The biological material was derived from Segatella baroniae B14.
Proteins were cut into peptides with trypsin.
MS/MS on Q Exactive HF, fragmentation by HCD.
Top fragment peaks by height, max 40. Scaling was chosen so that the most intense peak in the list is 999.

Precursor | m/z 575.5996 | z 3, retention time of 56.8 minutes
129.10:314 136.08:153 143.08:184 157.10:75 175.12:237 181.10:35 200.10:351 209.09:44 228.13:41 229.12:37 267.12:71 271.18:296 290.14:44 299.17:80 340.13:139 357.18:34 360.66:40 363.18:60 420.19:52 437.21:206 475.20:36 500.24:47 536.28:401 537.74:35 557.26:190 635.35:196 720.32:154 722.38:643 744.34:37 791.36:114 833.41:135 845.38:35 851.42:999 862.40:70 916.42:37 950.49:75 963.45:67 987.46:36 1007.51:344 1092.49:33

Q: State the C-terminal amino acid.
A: Arginine, R.

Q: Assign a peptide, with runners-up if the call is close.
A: {"QPMYLETAAYGHMGR": "confident"}

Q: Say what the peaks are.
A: y1 = 175.12 | y3 = 363.18 | y4 = 500.24 | y5 = 557.26 | y6 = 720.32 | y6 2+ = 360.66 | y7 = 791.36 | y8 = 862.40 | y9 = 963.45 | y10 = 1092.49 | y10-H2O 2+ = 537.74 | b2-NH3 = 209.09 | b3-NH3 = 340.13 | b6-H2O = 744.34 | b7-H2O = 845.38 | b8-H2O = 916.42 | b9-H2O = 987.46 | imm(Y) = 136.08
Likely also present: AAGVESVVFDR, 2+, precursor 575.30. Ions: b2 = 143.08 | b3 = 200.10 | y2 = 290.14 | b4 = 299.17 | y3 = 437.21 | y4 = 536.28 | y5 = 635.35 | y6 = 722.38 | y7 = 851.42 | y8 = 950.49 | y9 = 1007.51